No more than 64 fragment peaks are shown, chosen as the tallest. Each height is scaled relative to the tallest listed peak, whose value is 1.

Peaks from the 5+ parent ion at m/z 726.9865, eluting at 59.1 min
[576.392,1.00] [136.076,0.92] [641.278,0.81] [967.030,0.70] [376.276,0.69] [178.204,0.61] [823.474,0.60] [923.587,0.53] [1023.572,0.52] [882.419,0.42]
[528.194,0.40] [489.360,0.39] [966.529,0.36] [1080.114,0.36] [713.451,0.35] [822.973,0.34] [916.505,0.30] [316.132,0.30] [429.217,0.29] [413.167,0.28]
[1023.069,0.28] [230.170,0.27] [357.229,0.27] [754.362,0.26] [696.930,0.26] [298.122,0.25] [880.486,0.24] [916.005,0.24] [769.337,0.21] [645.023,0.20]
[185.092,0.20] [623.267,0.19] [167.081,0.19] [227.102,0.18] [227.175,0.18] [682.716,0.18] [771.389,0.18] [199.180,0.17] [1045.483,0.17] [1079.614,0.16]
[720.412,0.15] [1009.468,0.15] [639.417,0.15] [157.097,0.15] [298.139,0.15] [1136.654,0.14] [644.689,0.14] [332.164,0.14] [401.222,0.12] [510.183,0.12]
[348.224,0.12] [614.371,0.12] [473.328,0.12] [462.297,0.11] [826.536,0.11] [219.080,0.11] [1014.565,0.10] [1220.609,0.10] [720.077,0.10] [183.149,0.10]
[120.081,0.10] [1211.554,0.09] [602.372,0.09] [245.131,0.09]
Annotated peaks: 376.28 (y1 +K[TMT6plex]), 489.36 (y2 +L), 576.39 (y3 +S), 713.45 (y4 +H), 357.23 (y4^2), 826.54 (y5 +L), 923.59 (y6 +P), 462.30 (y6^2), 639.42 (y9^2 +RVV), 696.93 (y10^2 +D), 822.97 (y12^2 +HD), 880.49 (y13^2 +D), 916.01 (y14^2 +A), 966.53 (y15^2 +T), 644.69 (y15^3), 1023.07 (y16^2 +L), 1079.61 (y17^2 +L), 720.08 (y17^3), 641.28 (b6), 754.36 (b7 +I), 882.42 (b8 +Q), 1045.48 (b9 +Y), 348.22 (y4-H2O^2), 1014.57 (y16-NH3^2), 623.27 (b6-H2O), 1211.55 (b11-H2O), 183.15 (a2), 157.10 (PS-CO internal), 167.08 (PS-H2O internal), 185.09 (PS internal), 199.18 (LL-CO internal), 219.08 (SM internal), 227.10 (PE internal), 227.18 (LL internal), 245.13 (ML internal), 298.12 (PSM-H2O internal), 298.14 (PEA internal), 316.13 (PSM internal), 332.16 (SML internal), 413.17 (PEAD internal), 429.22 (PSML internal), 528.19 (PEADD internal), 136.08 (Y immonium), 230.17 (whole tag), 645.02 (y15^3+i), 720.41 (y17^3+i), 823.47 (y12^2+i), 916.51 (y14^2+i), 967.03 (y15^2+i), 1023.57 (y16^2+i), 1080.11 (y17^2+i)
Candidates, best first: {"LPEADDIQYPSMLLLTADHDDRVVPLHSLK[TMT6plex]": "99%"}
Elemental formula: C159[13C]4H261N40[15N]O50S | Mass error: -0.1 ppm | Matched intensity: 87% | Bond coverage: 18 of 29 | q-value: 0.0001 | Protein match: Prolyl endopeptidase (Prep, Q9QUR6) | Position in protein: 622-651 | Organism: Mus musculus | Neutral mass: 3629.896 Da | Residues the ladder does not order: L1-D6, P10-L13, H19-D20, R22-V24

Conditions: The sample is from Mus musculus. Recorded for this sample: run type: fraction series; material: liver; genotype: Hlcs floxed; time: 24 h fasted; tmt mix: eGFP-injected control and iCre-injected Hlcs liver knockout; fraction: 2. For digestion, trypsin was used. Spectra from Orbitrap Fusion Lumos, fragmentation method HCD.